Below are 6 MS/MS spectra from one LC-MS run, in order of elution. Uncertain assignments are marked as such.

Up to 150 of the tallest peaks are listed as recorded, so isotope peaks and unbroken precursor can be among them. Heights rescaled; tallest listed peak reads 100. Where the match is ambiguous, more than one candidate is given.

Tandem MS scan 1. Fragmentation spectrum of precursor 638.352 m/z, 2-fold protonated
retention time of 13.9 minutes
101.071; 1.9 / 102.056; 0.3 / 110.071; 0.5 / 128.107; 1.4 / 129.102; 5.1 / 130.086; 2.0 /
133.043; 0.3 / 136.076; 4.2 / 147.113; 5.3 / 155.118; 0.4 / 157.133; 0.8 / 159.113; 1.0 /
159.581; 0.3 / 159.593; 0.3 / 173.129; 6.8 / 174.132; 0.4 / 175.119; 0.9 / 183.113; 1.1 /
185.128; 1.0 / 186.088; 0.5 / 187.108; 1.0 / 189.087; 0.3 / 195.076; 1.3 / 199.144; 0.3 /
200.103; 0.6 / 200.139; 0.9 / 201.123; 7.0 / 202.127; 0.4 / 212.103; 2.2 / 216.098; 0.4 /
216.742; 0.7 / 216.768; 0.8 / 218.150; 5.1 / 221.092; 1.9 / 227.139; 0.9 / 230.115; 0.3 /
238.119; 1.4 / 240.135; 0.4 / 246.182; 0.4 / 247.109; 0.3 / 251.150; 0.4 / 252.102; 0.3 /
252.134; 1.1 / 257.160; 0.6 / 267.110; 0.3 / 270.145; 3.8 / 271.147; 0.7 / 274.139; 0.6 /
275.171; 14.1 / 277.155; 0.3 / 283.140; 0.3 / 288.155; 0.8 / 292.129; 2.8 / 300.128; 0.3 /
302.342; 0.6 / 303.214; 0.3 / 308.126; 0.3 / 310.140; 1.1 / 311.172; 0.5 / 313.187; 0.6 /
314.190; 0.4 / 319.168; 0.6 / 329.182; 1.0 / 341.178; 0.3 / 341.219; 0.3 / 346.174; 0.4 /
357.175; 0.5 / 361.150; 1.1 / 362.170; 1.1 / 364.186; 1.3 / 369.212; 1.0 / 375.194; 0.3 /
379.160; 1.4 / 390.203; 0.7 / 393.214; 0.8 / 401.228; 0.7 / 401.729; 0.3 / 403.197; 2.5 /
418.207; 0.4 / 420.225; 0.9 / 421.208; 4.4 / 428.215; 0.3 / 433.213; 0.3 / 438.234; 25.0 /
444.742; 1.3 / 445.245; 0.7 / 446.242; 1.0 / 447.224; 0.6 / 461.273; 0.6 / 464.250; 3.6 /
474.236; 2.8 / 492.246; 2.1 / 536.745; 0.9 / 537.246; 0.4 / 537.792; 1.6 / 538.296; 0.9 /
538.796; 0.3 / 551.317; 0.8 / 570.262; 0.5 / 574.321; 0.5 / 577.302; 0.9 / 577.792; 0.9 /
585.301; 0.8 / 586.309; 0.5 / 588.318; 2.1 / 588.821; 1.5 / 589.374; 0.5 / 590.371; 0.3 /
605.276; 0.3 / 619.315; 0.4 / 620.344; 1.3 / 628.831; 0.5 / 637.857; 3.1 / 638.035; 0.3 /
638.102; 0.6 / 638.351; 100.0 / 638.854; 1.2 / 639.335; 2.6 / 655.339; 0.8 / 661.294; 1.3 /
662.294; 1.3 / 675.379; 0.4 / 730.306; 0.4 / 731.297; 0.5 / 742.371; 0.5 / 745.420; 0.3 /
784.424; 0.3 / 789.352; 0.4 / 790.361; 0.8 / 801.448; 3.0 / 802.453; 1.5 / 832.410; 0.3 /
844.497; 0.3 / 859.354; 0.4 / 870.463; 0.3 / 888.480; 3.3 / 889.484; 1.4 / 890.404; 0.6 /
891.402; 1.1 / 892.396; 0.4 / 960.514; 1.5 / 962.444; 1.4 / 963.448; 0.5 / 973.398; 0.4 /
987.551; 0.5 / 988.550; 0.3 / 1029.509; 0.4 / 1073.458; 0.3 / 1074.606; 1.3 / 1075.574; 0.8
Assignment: VTSVSPDKTNVK selected as M+1, 99%
Matched intensity: 20%
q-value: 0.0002
Ion assignments:
y1-18	129.102
y1-17	130.086
y1	147.113
a2	173.129
a2 isotope	174.132
b2-18	183.113
b2	201.123
b2 isotope	202.127
y2	246.182
b3-18	270.145
b3-18 isotope	271.147
SVS internal	274.139
b3	288.155
b4-18	369.212
y7(2+)	401.228
y7(2+) isotope	401.729
SPDK internal	428.215
y8(2+)	444.742
y8(2+) isotope	445.245
y4	461.273
y10(2+)	537.792
y10(2+) isotope	538.296
y10(2+) 2nd isotope	538.796
y11(2+)	588.318
y11(2+) isotope	588.821
y5	589.374
precursor(2+)	637.857
PDKTNV internal	655.339
y7-17	784.424
y7	801.448
y7 isotope	802.453
y8-18	870.463
y8	888.480
y8 isotope	889.484
y9	987.551
y9 isotope	988.550
b10	1029.509

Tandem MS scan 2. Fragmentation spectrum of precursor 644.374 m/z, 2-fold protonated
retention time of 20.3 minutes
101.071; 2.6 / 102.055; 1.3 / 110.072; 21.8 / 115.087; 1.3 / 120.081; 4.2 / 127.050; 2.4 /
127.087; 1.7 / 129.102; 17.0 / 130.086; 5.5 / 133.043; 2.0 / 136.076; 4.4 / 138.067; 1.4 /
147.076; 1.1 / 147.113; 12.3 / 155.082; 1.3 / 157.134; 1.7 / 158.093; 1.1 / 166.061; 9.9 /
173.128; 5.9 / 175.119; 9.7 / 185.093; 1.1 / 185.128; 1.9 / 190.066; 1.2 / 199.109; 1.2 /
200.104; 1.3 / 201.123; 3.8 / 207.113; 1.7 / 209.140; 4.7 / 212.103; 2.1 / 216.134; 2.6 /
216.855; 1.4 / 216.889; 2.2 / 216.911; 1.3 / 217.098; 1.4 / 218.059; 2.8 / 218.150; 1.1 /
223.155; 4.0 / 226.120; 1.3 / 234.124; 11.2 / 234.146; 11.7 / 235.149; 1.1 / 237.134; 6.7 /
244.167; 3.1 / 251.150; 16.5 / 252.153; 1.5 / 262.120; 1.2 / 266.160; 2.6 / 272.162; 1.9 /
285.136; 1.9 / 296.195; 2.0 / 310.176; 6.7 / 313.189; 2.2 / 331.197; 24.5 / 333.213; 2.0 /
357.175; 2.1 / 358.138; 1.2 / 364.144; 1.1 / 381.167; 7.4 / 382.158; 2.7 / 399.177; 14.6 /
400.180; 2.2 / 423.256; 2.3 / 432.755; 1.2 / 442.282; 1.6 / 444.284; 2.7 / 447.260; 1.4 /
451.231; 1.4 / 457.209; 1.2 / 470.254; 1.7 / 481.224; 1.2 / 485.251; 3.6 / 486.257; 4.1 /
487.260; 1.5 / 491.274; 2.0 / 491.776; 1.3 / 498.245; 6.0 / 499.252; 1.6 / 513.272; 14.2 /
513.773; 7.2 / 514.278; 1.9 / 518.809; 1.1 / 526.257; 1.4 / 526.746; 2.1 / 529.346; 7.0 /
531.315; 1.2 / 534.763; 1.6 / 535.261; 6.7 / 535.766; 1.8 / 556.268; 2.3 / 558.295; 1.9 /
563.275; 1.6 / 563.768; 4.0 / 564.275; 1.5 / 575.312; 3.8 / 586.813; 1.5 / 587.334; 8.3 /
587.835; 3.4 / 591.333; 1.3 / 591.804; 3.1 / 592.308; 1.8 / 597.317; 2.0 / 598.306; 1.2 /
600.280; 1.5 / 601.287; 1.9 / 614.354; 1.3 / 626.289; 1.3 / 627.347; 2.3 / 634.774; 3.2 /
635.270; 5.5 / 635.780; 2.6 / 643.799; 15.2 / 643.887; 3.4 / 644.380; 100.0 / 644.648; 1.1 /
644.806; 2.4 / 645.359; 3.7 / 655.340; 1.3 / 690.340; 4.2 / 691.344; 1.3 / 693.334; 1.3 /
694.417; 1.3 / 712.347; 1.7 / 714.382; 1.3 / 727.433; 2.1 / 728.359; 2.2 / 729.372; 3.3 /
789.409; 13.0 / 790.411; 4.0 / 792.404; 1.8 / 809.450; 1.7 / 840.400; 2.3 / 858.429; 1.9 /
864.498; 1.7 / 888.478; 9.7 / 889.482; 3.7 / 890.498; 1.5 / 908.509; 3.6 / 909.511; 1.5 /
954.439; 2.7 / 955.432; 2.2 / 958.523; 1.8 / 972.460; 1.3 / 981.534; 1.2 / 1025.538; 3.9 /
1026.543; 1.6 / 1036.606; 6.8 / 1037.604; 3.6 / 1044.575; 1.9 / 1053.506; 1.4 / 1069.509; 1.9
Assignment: IHKVDTAVIYK selected as M+1, 90%
Matched intensity: 21%
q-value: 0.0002
Taxon: Giardia duodenalis
Ion assignments:
imm(H)	110.072
y1-18	129.102
y1-17	130.086
imm(Y)	136.076
y1	147.113
a2	223.155
b2	251.150
b2 isotope	252.153
TAV internal	272.162
y2	310.176
y3	423.256
b8(2+)	432.755
AVIY internal	447.260
y9(2+)	518.809
y10(2+)	587.334
y10(2+) isotope	587.835
y6	694.417
y7-17	792.404
y7	809.450
b8	864.498
y8-18	890.498
y8	908.509
y8 isotope	909.511
y9	1036.606
y9 isotope	1037.604

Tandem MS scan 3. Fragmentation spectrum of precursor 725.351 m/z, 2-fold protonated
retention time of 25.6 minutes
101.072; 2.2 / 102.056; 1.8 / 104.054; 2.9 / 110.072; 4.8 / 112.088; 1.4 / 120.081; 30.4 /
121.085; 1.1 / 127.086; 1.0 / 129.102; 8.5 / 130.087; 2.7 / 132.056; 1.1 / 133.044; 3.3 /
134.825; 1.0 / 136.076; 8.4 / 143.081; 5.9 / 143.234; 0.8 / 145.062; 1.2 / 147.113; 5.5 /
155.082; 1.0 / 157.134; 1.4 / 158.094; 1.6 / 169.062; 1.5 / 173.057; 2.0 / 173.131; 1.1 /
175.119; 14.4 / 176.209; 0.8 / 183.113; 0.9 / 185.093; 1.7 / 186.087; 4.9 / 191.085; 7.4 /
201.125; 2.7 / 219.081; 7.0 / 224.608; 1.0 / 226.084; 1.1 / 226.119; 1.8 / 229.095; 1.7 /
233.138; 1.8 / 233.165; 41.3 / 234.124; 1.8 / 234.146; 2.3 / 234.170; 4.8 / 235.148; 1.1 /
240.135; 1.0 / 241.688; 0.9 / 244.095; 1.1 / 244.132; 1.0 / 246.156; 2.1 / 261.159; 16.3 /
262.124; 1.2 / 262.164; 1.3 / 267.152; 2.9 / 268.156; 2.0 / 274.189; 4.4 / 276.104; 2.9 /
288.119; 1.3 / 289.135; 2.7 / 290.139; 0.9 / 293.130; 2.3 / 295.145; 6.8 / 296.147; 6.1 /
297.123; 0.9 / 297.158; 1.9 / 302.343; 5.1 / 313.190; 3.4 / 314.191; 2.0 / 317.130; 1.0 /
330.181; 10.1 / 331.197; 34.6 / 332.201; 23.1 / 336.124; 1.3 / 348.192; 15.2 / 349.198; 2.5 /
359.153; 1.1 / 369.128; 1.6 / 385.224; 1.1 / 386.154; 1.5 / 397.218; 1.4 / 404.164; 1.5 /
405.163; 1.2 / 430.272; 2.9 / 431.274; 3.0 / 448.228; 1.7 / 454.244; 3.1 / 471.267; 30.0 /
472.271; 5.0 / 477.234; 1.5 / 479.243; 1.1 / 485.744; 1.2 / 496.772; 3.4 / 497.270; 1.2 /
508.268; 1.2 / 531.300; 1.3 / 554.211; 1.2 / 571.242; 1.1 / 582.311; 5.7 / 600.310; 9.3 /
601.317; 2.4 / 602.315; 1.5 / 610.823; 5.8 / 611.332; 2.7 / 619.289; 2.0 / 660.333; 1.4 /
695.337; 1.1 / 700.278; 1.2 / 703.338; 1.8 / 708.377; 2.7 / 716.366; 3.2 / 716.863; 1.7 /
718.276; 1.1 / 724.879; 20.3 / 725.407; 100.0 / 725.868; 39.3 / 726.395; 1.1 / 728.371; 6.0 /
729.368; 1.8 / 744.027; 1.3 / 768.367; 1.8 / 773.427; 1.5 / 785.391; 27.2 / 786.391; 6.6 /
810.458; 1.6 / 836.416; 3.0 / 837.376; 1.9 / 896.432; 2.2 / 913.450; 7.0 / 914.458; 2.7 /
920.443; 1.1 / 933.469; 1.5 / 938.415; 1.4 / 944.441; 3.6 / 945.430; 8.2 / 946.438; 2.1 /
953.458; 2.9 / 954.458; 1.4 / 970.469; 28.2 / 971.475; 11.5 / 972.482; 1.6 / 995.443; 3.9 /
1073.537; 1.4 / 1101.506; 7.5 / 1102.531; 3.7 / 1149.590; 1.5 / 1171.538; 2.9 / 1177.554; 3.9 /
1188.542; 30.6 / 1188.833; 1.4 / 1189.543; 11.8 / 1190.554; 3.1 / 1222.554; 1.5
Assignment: FISMGQGQEPQAR selected as M+1, 99%
Matched intensity: 46%
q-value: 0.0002
Taxon: Giardia duodenalis
Ion assignments:
imm(Q)	101.072
imm(E)	102.056
imm(M)	104.054
imm(R-17)	112.088
imm(F)	120.081
imm(F) isotope	121.085
y1-17	158.094
y1	175.119
IS-18 internal	183.113
GQ internal	186.087
SM-28 internal	191.085
IS internal	201.125
SM internal	219.081
PQ internal	226.119
a2	233.165
a2 isotope	234.170
y2	246.156
b2	261.159
b2 isotope	262.164
SMG internal	276.104
PQA internal	297.158
MGQ internal	317.130
b3-18	330.181
b3	348.192
b3 isotope	349.198
y4-17	454.244
y4	471.267
y4 isotope	472.271
y5	600.310
y5 isotope	601.317
y5 2nd isotope	602.315
y6	728.371
y6 isotope	729.368
y7-17	768.367
y7	785.391
y7 isotope	786.391
y8	913.450
y8 isotope	914.458
y9	970.469
y9 isotope	971.475
y9 2nd isotope	972.482
y10	1101.506
y11	1188.542
y11 isotope	1189.543
y11 2nd isotope	1190.554

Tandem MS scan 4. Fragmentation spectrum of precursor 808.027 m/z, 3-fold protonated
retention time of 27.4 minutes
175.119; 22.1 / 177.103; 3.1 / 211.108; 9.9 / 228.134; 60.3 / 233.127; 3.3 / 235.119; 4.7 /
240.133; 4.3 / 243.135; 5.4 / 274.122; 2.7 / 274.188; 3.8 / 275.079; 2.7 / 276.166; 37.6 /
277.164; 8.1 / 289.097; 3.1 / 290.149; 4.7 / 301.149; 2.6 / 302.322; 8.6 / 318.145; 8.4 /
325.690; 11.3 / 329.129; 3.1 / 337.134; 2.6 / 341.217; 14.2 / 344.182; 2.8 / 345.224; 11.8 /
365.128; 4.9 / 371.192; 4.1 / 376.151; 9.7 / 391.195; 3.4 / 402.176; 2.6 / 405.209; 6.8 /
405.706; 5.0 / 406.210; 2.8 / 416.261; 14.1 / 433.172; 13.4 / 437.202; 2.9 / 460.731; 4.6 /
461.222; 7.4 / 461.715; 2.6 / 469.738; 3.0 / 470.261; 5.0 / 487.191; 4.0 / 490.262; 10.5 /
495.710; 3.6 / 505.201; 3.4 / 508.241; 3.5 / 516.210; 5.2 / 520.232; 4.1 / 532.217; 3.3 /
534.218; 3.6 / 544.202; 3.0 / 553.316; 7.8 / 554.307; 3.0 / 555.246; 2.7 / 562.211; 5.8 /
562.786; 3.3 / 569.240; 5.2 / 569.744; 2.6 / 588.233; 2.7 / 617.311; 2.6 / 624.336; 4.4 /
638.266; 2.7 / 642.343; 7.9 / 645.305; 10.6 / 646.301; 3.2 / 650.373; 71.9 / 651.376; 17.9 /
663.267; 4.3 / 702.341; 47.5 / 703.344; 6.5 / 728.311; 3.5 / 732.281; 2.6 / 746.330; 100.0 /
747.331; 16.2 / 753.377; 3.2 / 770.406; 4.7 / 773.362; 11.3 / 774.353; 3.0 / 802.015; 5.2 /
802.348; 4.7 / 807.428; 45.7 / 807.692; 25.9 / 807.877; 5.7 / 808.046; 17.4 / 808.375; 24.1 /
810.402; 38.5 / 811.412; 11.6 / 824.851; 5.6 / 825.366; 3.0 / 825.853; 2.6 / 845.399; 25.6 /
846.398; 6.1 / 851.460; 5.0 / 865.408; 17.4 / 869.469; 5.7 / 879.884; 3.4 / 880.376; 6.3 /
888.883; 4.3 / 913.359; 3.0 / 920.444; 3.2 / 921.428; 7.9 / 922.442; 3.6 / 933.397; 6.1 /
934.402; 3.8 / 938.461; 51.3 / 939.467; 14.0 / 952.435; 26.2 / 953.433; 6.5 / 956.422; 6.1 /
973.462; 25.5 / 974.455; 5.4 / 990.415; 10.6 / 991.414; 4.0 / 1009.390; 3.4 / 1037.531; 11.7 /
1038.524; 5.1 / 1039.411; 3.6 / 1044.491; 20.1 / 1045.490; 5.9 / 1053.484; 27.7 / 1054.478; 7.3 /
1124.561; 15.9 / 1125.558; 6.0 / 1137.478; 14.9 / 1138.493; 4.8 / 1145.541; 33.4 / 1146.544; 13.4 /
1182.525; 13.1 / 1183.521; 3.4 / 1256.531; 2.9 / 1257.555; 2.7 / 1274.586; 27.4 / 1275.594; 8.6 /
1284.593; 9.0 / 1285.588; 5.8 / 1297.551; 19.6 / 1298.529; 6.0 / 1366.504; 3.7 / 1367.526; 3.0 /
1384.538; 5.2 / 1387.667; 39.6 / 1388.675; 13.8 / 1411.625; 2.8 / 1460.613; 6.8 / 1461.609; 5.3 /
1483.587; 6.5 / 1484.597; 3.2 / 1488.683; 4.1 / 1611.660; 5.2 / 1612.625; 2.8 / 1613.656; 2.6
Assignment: KENC(cam)IQC(cam)GFC(cam)SVQC(cam)PHAAVR selected as M+1, 99%
Matched intensity: 34%
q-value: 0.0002
Taxon: Giardia duodenalis
Ion assignments:
y1	175.119
b2-18	240.133
y2	274.188
y5(2+)	277.164
y6(2+)	325.690
y3	345.224
C(cam)GF internal	365.128
y4	416.261
y8-17(2+)	461.222
y8(2+)	469.738
b8-17(2+)	487.191
b8(2+)	495.710
b4	532.217
y5	553.316
C(cam)IQC(cam) internal	562.211
y10(2+)	562.786
b9(2+)	569.240
b9(2+) isotope	569.744
a5	617.311
b5	645.305
y6	650.373
y6 isotope	651.376
b6	773.362
precursor-17(3+)	802.015
precursor-17(3+) isotope	802.348
precursor(3+)	807.692
y7	810.402
y7 isotope	811.412
y14(2+)	824.851
y15-18(2+)	879.884
y15-17(2+)	880.376
y15(2+)	888.883
y8-17	921.428
b7	933.397
b7 isotope	934.402
y8	938.461
y8 isotope	939.467
b8	990.415
b8 isotope	991.414
y9	1037.531
y10	1124.561
y10 isotope	1125.558
b9	1137.478
y11	1284.593
y11 isotope	1285.588
b11-17	1367.526
b11	1384.538
y13	1488.683
b13	1611.660

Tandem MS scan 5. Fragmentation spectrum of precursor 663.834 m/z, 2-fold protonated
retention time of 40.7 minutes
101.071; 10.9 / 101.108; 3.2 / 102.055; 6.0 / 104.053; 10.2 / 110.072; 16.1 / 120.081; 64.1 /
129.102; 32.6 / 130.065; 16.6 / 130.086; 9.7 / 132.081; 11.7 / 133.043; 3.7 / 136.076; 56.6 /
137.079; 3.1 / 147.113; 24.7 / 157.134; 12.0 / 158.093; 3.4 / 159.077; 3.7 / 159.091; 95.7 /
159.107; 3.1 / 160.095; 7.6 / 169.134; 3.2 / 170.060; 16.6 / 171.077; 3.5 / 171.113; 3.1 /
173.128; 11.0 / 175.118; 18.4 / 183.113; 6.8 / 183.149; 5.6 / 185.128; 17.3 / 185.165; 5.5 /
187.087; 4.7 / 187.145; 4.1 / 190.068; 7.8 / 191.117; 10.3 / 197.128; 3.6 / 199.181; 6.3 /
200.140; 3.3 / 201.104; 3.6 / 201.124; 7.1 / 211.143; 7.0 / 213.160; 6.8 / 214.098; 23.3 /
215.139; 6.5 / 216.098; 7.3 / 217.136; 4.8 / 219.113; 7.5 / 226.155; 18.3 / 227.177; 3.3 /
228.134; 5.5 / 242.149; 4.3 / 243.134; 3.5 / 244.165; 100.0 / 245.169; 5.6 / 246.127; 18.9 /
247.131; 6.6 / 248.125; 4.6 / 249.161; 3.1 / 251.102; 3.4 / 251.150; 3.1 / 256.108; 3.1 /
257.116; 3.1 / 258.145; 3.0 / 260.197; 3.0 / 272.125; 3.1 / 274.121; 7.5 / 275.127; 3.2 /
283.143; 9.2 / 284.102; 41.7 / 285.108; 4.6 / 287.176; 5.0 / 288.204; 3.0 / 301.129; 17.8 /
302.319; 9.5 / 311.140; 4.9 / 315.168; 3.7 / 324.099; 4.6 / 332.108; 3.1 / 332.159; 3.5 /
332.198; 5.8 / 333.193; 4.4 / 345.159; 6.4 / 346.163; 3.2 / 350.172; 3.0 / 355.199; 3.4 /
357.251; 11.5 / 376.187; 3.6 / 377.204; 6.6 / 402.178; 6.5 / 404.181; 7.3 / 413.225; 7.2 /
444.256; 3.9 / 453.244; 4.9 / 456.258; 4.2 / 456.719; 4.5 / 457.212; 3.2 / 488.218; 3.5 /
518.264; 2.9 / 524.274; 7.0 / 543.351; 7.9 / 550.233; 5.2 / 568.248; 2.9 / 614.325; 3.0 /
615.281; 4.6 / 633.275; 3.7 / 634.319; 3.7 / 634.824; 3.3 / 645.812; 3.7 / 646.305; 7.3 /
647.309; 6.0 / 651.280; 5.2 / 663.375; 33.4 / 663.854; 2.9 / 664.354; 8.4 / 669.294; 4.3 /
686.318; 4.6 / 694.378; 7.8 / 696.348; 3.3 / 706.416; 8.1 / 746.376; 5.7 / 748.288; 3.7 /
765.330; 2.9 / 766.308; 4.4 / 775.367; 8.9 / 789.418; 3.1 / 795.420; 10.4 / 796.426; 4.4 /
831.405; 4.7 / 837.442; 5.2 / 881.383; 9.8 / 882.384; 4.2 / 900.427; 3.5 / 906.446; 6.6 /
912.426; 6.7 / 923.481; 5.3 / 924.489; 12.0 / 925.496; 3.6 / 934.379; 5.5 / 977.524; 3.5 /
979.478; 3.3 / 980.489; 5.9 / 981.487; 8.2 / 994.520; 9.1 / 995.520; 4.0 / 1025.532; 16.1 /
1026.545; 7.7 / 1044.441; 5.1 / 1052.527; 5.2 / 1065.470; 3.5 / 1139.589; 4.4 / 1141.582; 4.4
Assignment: WNTSMYSVIPK selected as M+1, 99%
Matched intensity: 39%
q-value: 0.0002
Ion assignments:
imm(K)	101.108
imm(M)	104.053
y1-18	129.102
y1-17	130.086
imm(Y)	136.076
imm(Y) isotope	137.079
y1	147.113
imm(W)	159.091
imm(W) isotope	160.095
y2-18	226.155
y2	244.165
y2 isotope	245.169
b2-17	284.102
b2-17 isotope	285.108
b2	301.129
YSV-18 internal	332.159
YSV internal	350.172
y3	357.251
b3	402.178
y5	543.351
y6	706.416
y7	837.442
y8	924.489
y8 isotope	925.496
y9	1025.532
b9-17	1065.470
y10	1139.589

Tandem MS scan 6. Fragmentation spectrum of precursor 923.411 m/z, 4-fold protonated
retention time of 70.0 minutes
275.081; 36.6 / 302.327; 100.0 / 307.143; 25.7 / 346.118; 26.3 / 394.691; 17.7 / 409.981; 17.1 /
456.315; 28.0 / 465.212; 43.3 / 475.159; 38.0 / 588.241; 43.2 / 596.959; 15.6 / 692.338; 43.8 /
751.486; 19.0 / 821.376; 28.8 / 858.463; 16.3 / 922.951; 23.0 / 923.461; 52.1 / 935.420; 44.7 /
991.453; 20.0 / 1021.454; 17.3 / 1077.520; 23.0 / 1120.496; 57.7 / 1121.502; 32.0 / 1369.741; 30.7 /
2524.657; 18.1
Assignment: C(cam)NAEIIIGSTDSVYSHYAWC(cam)LQ(deam)GQNEGGIGTC(cam)K selected as M+1, 50%; C(cam)NAEIIIGSTDSVYSHYAWC(cam)LQGQNEGGIGTC(cam)K selected as M+2, 40%
Taxon: Giardia duodenalis
Ion assignments (top candidate):
b2	275.081
y2	307.143
b3	346.118
y4	465.212
b4	475.159
b5	588.241
y7	692.338
y8	821.376
y9	935.420
b18(2+)	991.453
y11	1120.496
y11 isotope	1121.502

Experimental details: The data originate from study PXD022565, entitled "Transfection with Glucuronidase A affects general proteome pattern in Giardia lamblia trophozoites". In terms of species, the sample is from Giardia duodenalis assemblage B. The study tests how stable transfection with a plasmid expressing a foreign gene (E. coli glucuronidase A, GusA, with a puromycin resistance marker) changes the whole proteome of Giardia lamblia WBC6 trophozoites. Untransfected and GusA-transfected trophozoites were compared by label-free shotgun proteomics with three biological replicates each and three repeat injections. The sample: strain: WBC6; material: trophozoites; genotype: wild type (untransfected); medium: modified TYI-S-33. The digest was prepared with trypsin. How were the spectra acquired? On Q Exactive HF, using HCD.